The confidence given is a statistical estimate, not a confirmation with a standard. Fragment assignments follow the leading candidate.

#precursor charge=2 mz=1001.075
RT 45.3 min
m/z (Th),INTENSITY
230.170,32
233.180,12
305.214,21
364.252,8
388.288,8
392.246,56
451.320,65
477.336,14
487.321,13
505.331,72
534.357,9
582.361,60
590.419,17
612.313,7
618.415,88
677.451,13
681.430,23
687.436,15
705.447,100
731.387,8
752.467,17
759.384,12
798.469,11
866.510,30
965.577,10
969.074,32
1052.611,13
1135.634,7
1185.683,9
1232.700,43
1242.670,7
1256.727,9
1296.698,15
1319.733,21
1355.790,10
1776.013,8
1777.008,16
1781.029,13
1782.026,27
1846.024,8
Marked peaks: 305.214 intact tag, 364.252 a1, 392.246 b1, 451.320 y1, 477.336 a2, 487.321 b2-H2O, 505.331 b2, 582.361 y2, 590.419 a3, 618.415 b3, 677.451 a4, 681.430 y3, 687.436 b4-H2O, 705.447 b4, 752.467 y4, 866.510 y5, 965.577 y6, 969.074 precursor-CH4SO²⁺, 1052.611 y7, 1135.634 b8, 1185.683 b9-CH4SO, 1232.700 y9-CH4SO, 1296.698 y9, 1319.733 y10-CH4SO, 1355.790 b11-CH4SO
Peptide: [+304.2071]-SLLSPM[+15.9949]SVNAVMK[+304.2071] (98%)
Mods: a TMTpro tag on the N-terminus, oxidation on M6 and a TMTpro tag on K13; Elemental formula: C75[13C]14H155N17[15N]4O25S2; Share of listed intensity explained: 81%; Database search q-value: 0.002; Protein's organism: Homo sapiens; Observed mass: 2000.135 Da; Order not fixed by the main ion series: P5-M6

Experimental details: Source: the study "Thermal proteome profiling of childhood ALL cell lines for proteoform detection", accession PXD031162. organism=Homo sapiens. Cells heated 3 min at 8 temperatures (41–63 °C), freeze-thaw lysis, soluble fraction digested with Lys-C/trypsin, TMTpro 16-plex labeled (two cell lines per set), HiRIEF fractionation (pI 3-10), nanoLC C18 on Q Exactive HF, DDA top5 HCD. Conditions of this sample: material: cells; health: childhood B cell precursor acute lymphoblastic leukemia; extract: soluble protein after heat treatment; fraction: 56. Proteolytic enzyme: trypsin. Instrument and fragmentation method: Q Exactive HF, HCD.